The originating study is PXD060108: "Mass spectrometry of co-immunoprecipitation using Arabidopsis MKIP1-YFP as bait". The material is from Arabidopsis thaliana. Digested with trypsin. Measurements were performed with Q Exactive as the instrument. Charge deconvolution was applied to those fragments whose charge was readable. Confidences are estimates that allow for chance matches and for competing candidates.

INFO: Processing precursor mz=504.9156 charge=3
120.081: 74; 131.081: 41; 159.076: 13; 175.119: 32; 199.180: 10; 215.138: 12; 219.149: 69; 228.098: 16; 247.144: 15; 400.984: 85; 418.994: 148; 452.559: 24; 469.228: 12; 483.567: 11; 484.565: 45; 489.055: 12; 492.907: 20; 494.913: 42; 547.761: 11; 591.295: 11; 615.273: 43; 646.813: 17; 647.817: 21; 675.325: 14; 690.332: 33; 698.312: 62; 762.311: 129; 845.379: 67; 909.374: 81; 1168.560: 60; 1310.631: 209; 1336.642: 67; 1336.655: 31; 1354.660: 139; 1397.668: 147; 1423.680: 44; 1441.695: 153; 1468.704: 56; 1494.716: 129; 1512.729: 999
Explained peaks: none made
Best match: no reliable match
Measured neutral mass: 1511.725 Da